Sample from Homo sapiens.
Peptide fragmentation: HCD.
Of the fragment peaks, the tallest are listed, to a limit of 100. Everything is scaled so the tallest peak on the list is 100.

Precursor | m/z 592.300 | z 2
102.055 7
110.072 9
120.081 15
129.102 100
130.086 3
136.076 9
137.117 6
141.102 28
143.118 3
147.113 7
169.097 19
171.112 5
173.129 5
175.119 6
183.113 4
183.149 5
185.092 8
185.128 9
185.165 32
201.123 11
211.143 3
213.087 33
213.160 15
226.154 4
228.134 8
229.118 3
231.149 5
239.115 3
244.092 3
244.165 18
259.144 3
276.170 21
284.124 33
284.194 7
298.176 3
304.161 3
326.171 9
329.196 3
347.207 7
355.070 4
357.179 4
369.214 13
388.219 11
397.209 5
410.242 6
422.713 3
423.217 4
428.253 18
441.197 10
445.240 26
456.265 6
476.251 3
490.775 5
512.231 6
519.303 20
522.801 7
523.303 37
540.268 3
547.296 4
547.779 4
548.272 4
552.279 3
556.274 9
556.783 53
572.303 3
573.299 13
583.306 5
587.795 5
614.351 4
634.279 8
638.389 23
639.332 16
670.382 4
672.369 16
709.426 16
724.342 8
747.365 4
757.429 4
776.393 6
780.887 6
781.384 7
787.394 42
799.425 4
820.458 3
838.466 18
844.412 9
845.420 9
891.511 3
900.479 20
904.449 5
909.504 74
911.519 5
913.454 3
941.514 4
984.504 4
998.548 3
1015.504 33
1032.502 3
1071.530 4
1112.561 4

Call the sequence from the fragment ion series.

Precursor neutral mass is 1182.585 Da (m/z 592.300, charge state 2+).

y ladder, starting at 19.018 for water plus a proton, read from the C-terminus:
y1 147.113: +128.095 = K
y 388.219: +241.106 = an open gap
y 445.240: +57.021 = G
y 573.299: +128.059 = Q
y 672.369: +99.070 = V
y 787.394: +115.025 = D
y 900.479: +113.085 = L/I
y 1015.504: +115.025 = D
y 1112.561: +97.057 = P
MH+ - last y ion: 71.03 = A

In the b series, reading runs from the N-terminus and begins at a proton (1.007):
b2 169.097: +168.090 = a gap that may be A + P (this step gives no order)
b3 284.124: +115.027 = D
b4 397.209: +113.085 = L/I
b5 512.231: +115.022 = D

So far the sequence reads APDLDVQG[gap 241.106]K, with masses in place of the unread parts. Mass does not tell L from I, so L stands for either.

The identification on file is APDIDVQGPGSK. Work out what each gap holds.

241.106 Da is PGS, whose residues add up to 241.106.
The peptide's calculated mass is 1182.588 Da.

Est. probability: 99%
What each peak is: 129.102 = y1-H2O | 130.086 = y1-NH3 | 141.102 = a2 | 147.113 = y1 | 169.097 = b2 | 284.124 = b3 | 326.171 = int. PDI | 369.214 = a4 | 388.219 = y4 | 397.209 = b4 | 441.197 = int. PDID | 445.240 = y5 | 512.231 = b5 | 540.268 = int. PDIDV | 547.779 = y11-H2O 2+ | 548.272 = y11-NH3 2+ | 556.274 = y6-NH3 | 556.783 = y11 2+ | 573.299 = y6 | 672.369 = y7 | 787.394 = y8 | 900.479 = y9 | 1015.504 = y10 | 1112.561 = y11